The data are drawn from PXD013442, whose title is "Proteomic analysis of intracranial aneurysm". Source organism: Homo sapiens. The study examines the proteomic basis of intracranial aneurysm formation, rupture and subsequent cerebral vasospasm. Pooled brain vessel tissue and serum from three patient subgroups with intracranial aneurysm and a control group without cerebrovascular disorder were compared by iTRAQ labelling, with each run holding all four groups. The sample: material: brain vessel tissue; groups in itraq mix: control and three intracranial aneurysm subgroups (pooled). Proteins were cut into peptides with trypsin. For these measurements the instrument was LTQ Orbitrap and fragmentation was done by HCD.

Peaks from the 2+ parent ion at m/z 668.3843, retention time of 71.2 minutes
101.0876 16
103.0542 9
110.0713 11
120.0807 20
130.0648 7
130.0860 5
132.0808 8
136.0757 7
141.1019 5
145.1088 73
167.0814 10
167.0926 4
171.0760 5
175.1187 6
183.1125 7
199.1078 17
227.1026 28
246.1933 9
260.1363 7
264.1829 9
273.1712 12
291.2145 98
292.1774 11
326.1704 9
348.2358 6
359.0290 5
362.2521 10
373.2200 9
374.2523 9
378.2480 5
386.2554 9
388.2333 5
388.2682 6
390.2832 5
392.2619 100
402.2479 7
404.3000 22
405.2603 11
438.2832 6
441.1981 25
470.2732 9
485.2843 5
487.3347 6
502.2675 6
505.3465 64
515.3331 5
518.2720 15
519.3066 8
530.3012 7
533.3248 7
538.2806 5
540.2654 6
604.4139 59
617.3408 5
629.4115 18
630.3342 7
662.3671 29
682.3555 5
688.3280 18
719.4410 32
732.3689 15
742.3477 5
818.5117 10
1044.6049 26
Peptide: [iTRAQ4plex]-FPEVDVLTK[iTRAQ4plex] (highly likely, 90%)
PTMs: an iTRAQ 4-plex tag on the N-terminus and an iTRAQ 4-plex tag on K9; Elemental formula: C57[13C]6H102N12[15N]2O17; Explained intensity: 63%; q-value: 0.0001; From protein: Apolipoprotein B-100 (APOB, P04114); Residues: 3791-3799; Protein's organism: Homo sapiens; Residues whose order the peaks leave open: P2-E3
Fragment matches:
y1: 291.2145
y2: 392.2619
y3: 505.3465
y4: 604.4139
y5: 719.4410
y6: 818.5117
y8: 1044.6049
b1: 292.1774
b3: 518.2720
b4: 617.3408
b5: 732.3689
y2-H2O: 374.2523
y3-H2O: 487.3347
a1: 264.1829
internal PE-CO: 199.1078
internal PE: 227.1026
internal PEV: 326.1704
internal PEVD: 441.1981
internal PEVDV: 540.2654
F immonium: 120.0807
intact tag: 145.1088